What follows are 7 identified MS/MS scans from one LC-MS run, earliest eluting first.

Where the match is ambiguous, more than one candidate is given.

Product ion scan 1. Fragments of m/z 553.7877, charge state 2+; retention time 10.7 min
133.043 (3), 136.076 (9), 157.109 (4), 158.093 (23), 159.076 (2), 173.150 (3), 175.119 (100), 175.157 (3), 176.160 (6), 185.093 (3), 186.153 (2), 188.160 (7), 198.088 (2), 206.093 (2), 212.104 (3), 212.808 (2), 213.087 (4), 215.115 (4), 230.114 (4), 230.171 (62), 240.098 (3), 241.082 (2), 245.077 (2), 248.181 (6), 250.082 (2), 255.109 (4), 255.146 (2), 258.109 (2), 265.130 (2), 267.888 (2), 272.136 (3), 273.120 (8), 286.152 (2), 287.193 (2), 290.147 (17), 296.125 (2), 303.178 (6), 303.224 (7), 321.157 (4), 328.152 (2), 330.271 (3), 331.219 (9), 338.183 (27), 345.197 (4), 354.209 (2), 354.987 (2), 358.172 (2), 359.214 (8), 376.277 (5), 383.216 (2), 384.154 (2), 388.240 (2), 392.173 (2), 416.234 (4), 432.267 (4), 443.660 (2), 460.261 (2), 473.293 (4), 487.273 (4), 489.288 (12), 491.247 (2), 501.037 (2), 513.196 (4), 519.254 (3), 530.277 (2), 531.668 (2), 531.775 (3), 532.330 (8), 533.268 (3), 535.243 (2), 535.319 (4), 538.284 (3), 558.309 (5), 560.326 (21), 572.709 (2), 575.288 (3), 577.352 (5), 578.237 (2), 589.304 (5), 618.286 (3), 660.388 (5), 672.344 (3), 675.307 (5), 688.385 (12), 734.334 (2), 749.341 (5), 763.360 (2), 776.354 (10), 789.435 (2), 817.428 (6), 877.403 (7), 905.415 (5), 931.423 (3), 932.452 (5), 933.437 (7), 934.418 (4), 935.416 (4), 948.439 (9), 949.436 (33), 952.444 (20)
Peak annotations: {"y1": 175.119, "y2": 290.147, "y5": 618.286, "y6": 675.307, "y7": 776.354, "b1": 331.219, "b2": 432.267, "b3": 489.288, "b4": 560.326, "b5": 688.385, "b6": 817.428, "b7": 932.452, "y1-18": 157.109, "y1-17": 158.093, "y2-18": 272.136, "y2-17": 273.120, "a1": 303.224, "a4": 532.330, "a5": 660.388, "a6": 789.435, "int. TGA-18": 212.104, "int. TGA": 230.114, "int. TGAQ": 358.172, "intact tag": 230.171}
Peptide candidates:
- [+229.1629]-TTGAQEDR - 0.99
PTMs: a TMT 6/10/11-plex tag on the N-terminus; Order not fixed by the main ion series: none

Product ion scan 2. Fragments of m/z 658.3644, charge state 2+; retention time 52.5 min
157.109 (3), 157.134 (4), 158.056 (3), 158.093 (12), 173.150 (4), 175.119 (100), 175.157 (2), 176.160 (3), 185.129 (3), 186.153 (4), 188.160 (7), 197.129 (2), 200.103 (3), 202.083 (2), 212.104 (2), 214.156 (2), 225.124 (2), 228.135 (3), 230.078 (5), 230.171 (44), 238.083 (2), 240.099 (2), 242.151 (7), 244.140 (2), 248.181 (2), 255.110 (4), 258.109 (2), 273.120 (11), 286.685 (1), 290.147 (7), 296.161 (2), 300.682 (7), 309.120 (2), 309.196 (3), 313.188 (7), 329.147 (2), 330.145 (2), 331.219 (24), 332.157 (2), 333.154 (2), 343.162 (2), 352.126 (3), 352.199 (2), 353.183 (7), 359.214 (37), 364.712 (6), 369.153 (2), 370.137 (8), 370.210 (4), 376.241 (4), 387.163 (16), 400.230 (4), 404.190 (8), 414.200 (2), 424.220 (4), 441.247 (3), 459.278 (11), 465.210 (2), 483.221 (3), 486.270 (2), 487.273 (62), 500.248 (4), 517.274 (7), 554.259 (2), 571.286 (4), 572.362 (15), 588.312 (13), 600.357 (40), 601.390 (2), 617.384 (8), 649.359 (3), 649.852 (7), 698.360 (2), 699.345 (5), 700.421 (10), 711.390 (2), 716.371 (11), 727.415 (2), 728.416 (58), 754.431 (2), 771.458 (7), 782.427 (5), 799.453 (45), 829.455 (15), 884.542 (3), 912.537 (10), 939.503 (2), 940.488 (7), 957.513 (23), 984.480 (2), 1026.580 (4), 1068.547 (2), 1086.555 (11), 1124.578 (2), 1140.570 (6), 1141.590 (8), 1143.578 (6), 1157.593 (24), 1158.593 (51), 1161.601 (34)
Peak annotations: {"y1": 175.119, "y2": 290.147, "y3": 404.190, "y4": 517.274, "y5": 588.312, "y6": 716.371, "y7": 829.455, "y8": 957.513, "b1": 359.214, "b2": 487.273, "b3": 600.357, "b4": 728.416, "b5": 799.453, "b6": 912.537, "b7": 1026.580, "y1-18": 157.109, "y1-17": 158.093, "y2-17": 273.120, "y3-17": 387.163, "y4-17": 500.248, "y5-17": 571.286, "y6-18": 698.360, "y6-17": 699.345, "y8-18": 939.503, "y8-17": 940.488, "b4-17": 711.390, "b5-17": 782.427, "b8-17": 1124.578, "a1": 331.219, "a2": 459.278, "a3": 572.362, "a4": 700.421, "a5": 771.458, "a6": 884.542, "precursor-18^2+": 649.359, "precursor-17^2+": 649.852, "int. AL-28": 157.134, "int. AL": 185.129, "int. QA": 200.103, "int. ND-28": 202.083, "int. QL-28": 214.156, "int. LN": 228.135, "int. ND": 230.078, "int. QL": 242.151, "int. LQA": 313.188, "int. LND": 343.162, "int. QLQ": 370.210, "int. ALND": 414.200, "int. QLQA": 441.247, "intact tag": 230.171}
Peptide candidates:
- [+229.1629]-EQLQALNDR - 0.99
PTMs: a TMT 6/10/11-plex tag on the N-terminus; Order not fixed by the main ion series: none

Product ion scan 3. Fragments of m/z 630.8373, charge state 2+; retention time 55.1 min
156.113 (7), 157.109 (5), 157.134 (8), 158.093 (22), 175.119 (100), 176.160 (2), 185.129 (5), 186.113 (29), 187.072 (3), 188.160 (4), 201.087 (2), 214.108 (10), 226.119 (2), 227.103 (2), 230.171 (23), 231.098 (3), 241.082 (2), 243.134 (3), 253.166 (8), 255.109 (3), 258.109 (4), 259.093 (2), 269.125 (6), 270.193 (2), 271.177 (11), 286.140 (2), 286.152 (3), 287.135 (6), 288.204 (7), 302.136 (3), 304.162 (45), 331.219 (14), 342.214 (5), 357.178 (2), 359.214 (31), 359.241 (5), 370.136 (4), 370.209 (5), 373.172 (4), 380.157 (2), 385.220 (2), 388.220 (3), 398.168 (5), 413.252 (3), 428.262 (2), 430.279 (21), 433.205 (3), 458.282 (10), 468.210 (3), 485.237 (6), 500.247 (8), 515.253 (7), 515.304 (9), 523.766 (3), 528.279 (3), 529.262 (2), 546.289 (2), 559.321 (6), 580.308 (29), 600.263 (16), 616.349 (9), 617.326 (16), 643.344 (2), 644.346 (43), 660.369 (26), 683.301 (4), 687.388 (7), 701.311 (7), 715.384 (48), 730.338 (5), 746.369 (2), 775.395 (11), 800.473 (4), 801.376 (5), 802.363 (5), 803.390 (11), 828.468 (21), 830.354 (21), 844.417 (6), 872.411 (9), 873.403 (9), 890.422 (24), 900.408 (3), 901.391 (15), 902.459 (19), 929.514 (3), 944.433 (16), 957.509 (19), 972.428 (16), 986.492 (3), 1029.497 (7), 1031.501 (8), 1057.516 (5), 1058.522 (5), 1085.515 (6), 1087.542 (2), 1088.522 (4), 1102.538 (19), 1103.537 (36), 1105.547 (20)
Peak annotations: {"y1": 175.119, "y2": 304.162, "y3": 433.205, "y4": 546.289, "y5": 617.326, "y6": 746.369, "y7": 803.390, "y8": 902.459, "b1": 359.214, "b2": 458.282, "b3": 515.304, "b4": 644.346, "b5": 715.384, "b6": 828.468, "b7": 957.509, "y1-18": 157.109, "y1-17": 158.093, "y2-18": 286.152, "y2-17": 287.135, "y4-18": 528.279, "y4-17": 529.262, "a1": 331.219, "a4": 616.349, "a5": 687.388, "a6": 800.473, "a7": 929.514, "int. AL-28": 157.134, "int. AL": 185.129, "int. GE": 187.072, "int. EA": 201.087, "int. EE-28": 231.098, "int. EE-18": 241.082, "int. LE": 243.134, "int. GEA": 258.109, "int. EE": 259.093, "int. VGE": 286.140, "int. VGEA": 357.178, "intact tag": 230.171}
Peptide candidates:
- [+229.1629]-EVGEALEER - 0.99
PTMs: a TMT 6/10/11-plex tag on the N-terminus; Order not fixed by the main ion series: none

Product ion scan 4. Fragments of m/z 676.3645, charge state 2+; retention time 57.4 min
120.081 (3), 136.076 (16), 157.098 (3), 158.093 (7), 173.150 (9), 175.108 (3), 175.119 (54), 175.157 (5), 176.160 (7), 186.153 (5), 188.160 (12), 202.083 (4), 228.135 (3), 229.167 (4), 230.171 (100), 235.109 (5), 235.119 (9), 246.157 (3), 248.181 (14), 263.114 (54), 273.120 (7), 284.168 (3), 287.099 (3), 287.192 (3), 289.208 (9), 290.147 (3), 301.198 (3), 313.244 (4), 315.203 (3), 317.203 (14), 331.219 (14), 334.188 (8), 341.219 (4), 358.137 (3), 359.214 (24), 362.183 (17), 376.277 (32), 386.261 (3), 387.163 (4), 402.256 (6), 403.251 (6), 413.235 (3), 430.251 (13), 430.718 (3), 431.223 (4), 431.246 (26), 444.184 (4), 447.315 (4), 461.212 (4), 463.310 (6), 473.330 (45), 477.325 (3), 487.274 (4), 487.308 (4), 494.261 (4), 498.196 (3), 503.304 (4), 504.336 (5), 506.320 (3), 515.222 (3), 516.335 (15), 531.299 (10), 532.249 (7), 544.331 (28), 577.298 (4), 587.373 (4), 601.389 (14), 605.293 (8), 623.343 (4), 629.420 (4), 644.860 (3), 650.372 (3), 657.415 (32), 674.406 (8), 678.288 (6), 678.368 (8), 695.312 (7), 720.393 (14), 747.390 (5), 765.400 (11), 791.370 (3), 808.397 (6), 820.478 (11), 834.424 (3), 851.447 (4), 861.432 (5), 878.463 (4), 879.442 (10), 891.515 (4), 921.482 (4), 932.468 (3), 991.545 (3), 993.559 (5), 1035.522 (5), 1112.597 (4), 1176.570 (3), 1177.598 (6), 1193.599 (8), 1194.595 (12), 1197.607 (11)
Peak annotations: {"y1": 175.119, "y2": 290.147, "y4": 461.212, "y5": 532.249, "y6": 695.312, "y7": 808.397, "y8": 921.482, "y9": 1035.522, "b1": 317.203, "b2": 431.246, "b3": 544.331, "b4": 657.415, "b5": 820.478, "b6": 891.515, "b9": 1177.598, "y1-17": 158.093, "y2-17": 273.120, "y3-17": 387.163, "y4-17": 444.184, "y5-17": 515.222, "y6-17": 678.288, "y7-17": 791.370, "b2-18": 413.235, "a1": 289.208, "a2": 403.251, "a3": 516.335, "a4": 629.420, "int. GND": 287.099, "int. NIL": 341.219, "int. AGND": 358.137, "imm(Y)": 136.076, "intact tag": 230.171}
Peptide candidates:
- [+229.1629]-SNILYAGNDR - 0.99
PTMs: a TMT 6/10/11-plex tag on the N-terminus; Order not fixed by the main ion series: G7-N8
Further peaks fit a co-eluting peptide: [+229.1629]-EATFSNPK[+229.1629] [z=2] - y1 376.277, b2 430.251, y2 473.330, b3 531.299, y3 587.373, y4 674.406, b4 678.368, b5 765.400, b6 879.442, y7 993.559

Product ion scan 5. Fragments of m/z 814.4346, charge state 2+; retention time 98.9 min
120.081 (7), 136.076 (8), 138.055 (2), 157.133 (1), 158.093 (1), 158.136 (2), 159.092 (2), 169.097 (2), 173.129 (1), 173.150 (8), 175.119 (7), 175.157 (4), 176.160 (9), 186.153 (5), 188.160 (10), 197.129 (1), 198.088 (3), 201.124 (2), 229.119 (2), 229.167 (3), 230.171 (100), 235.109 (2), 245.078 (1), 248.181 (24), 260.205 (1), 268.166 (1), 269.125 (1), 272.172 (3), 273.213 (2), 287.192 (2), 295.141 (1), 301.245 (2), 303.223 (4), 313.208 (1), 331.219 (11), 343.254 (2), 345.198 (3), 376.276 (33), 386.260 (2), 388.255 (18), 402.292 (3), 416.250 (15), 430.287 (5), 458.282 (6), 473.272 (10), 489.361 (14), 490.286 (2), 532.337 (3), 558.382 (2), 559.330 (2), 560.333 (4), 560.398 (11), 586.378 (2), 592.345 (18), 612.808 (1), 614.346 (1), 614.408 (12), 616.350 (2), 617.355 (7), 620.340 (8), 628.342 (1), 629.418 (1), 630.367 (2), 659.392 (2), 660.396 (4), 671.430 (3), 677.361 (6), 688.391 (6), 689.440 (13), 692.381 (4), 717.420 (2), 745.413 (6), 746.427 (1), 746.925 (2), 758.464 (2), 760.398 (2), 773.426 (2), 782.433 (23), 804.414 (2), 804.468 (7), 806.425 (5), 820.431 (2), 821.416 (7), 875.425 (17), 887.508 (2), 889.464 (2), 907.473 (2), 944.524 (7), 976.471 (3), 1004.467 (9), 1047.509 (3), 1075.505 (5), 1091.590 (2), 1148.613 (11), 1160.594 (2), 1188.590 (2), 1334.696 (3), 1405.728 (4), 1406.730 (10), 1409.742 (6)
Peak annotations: {"y1": 376.276, "y2": 489.361, "y3": 560.398, "y4": 689.440, "y5": 804.468, "b1": 416.250, "b2": 473.272, "b3": 620.340, "b4": 677.361, "y4-18": 671.430, "y6-64": 887.508, "y7-64": 944.524, "y8-64": 1091.590, "y9-64": 1148.613, "b5-64": 760.398, "b6-64": 875.425, "b7-64": 1004.467, "b8-64": 1075.505, "b9-64": 1188.590, "a1": 388.255, "a3": 592.345, "precursor-64^2+": 782.433, "imm(F)": 120.081, "imm(W)": 159.092, "intact tag": 230.171}
Peptide candidates:
- [+229.1629]-WGFGM[+15.9949]DEALK[+229.1629] - 0.99
PTMs: a TMT 6/10/11-plex tag on the N-terminus, oxidation on M5 and a TMT 6/10/11-plex tag on K10; Order not fixed by the main ion series: none
Further peaks fit a co-eluting peptide: [+229.1629]-DLYANTVLSGGTTMYPGIADR [z=3] - y1 175.119, b2 458.282, y6 628.342, b4 692.381, b5 806.425, b6 907.473

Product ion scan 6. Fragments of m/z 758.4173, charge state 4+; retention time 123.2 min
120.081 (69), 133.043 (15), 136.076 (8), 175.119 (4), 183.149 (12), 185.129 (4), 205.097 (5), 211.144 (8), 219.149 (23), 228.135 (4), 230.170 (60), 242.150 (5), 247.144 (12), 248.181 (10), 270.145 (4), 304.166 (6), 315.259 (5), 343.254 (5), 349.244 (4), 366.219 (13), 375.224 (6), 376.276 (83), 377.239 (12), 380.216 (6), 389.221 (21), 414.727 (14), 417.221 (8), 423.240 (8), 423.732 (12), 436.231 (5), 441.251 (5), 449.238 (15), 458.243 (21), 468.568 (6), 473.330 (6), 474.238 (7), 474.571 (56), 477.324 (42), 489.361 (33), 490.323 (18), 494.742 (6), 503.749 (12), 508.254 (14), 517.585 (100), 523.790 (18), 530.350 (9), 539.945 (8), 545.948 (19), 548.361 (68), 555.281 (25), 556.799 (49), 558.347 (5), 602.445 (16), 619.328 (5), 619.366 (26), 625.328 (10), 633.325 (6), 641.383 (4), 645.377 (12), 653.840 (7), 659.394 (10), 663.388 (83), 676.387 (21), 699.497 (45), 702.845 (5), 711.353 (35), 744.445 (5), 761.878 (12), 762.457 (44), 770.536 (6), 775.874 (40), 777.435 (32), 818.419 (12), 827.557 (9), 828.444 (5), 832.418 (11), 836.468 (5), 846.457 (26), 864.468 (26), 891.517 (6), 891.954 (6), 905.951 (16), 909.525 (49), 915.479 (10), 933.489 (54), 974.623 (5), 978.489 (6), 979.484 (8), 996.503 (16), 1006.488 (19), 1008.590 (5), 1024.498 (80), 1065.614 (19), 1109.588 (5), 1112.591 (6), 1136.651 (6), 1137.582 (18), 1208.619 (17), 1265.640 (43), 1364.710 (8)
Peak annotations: {"y1": 376.276, "y2": 489.361, "y3": 602.445, "y4": 699.497, "y5": 770.536, "y6": 827.557, "y7": 974.623, "b8": 1112.591, "b8^2+": 556.799, "b9^2+": 625.328, "b9^3+": 417.221, "b10^2+": 653.840, "b10^3+": 436.231, "b11^2+": 711.353, "b11^3+": 474.571, "b12^2+": 775.874, "b12^3+": 517.585, "b13^2+": 832.418, "b13^3+": 555.281, "b14^2+": 905.951, "b15^2+": 979.484, "b11-17^2+": 702.845, "int. VFG": 304.166, "imm(F)": 120.081, "intact tag": 230.170}
Peptide candidates:
- [+229.1629]-RPQTVEGDHGDEIFFVFGAPLLK[+229.1629] - 0.99
PTMs: a TMT 6/10/11-plex tag on the N-terminus and a TMT 6/10/11-plex tag on K23; Order not fixed by the main ion series: R1-D8

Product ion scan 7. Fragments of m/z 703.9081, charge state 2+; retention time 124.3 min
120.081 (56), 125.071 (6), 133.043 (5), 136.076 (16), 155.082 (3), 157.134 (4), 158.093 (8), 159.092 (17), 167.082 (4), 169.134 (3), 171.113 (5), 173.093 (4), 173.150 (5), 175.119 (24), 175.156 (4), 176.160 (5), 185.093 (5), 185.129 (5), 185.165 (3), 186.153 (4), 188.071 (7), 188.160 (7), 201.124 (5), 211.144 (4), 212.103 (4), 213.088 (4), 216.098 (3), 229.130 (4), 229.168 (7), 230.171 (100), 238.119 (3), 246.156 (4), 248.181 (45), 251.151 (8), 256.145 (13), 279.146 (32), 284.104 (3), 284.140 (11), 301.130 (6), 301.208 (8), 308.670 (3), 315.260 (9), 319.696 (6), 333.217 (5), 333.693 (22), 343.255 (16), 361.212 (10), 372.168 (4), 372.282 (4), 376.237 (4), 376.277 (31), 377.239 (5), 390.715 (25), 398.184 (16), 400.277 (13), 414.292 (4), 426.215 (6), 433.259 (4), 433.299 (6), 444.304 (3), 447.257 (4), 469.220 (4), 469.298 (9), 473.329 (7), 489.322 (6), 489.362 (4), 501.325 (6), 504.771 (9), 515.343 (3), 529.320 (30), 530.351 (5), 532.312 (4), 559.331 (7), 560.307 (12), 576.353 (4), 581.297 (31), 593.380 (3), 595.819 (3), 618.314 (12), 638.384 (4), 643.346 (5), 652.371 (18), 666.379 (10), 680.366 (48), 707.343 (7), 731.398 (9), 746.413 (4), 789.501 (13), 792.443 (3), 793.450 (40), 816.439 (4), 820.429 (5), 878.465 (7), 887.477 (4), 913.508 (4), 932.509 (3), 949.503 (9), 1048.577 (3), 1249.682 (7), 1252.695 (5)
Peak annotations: {"y1": 175.119, "y2": 246.156, "y7": 789.501, "b1": 343.255, "b3": 618.314, "b4": 731.398, "b5": 878.465, "b6": 949.503, "b7": 1048.577, "y1-17": 158.093, "y2-17": 229.130, "a1": 315.260, "imm(F)": 120.081, "imm(C(cam))": 133.043, "intact tag": 230.171}
Peptide candidates:
- [+229.1629]-LC[+57.0215]DIFAVLAR - 0.99
PTMs: a TMT 6/10/11-plex tag on the N-terminus and carbamidomethylation on C2; Order not fixed by the main ion series: C2-D3

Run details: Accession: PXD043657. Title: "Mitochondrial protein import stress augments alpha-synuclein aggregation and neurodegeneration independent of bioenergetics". The sample was sourced from Mus musculus. The sample: material: spinal cord, Triton X-100 insoluble fraction; extract: 0.5% Triton X-100 insoluble fraction. The digestion used trypsin. Note that the instrument was Orbitrap Fusion Lumos.